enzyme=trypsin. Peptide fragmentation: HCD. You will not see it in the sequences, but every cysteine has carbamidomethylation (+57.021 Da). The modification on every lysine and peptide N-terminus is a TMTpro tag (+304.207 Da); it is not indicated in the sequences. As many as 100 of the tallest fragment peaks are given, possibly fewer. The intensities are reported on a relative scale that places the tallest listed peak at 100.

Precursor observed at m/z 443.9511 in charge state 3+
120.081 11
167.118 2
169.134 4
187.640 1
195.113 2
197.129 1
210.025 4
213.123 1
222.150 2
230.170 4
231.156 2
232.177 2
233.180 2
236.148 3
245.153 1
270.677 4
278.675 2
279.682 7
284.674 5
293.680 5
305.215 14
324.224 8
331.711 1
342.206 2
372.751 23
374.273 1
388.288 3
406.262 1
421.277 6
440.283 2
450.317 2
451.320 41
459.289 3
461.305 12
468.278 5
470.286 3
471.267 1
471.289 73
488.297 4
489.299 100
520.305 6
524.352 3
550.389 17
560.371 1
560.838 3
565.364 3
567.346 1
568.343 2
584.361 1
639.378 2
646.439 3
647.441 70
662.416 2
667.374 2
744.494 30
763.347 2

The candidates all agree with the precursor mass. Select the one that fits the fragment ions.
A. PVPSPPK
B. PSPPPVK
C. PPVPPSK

B. The b and y ions that match come to 1 for A, 8 for B and 1 for C.

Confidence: almost certain
Fragment annotation:
internal PP-CO: 167.118
internal PV-CO: 169.134
internal PP: 195.113
internal PV: 197.129
tag ion: 305.215
y(3)++: 324.224
y(4)++: 372.751
a(1): 374.273
y(5)++: 421.277
y(1): 451.320
a(2): 461.305
b(2)-H2O: 471.289
b(2): 489.299
y(2): 550.389
b(3)-H2O: 568.343
y(3): 647.441
y(4): 744.494